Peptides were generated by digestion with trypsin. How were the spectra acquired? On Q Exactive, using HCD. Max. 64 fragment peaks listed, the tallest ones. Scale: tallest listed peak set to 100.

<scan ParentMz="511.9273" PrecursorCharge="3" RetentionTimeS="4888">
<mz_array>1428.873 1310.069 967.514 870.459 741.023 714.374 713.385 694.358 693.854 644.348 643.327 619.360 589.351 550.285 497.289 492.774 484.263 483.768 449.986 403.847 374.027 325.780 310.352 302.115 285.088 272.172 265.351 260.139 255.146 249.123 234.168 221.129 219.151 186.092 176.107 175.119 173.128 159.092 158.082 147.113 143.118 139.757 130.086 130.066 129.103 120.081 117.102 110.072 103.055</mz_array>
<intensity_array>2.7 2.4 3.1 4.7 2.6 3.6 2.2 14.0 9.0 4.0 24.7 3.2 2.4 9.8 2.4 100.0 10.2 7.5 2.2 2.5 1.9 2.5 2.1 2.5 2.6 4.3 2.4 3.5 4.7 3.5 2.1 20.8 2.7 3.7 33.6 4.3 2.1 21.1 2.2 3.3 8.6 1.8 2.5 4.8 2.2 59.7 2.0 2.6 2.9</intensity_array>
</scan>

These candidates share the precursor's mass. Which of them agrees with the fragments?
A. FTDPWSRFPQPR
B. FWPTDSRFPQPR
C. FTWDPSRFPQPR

(C)
How many b and y ions match? 7 for A, 5 for B and 9 for C.

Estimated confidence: high, 99%
Peak labels: {"492.774": "y8++", "120.081": "imm. F", "643.327": "y10++", "159.092": "imm. W", "221.129": "a2", "694.358": "y11++ iso1", "484.263": "y8-NH3++", "550.285": "y9++", "693.854": "y11++", "483.768": "y8-H2O++", "255.146": "y2-NH3", "870.459": "y7-NH3", "175.119": "y1", "272.172": "y2", "644.348": "y5", "249.123": "b2", "967.514": "y8-NH3", "302.115": "int WD", "497.289": "y4"}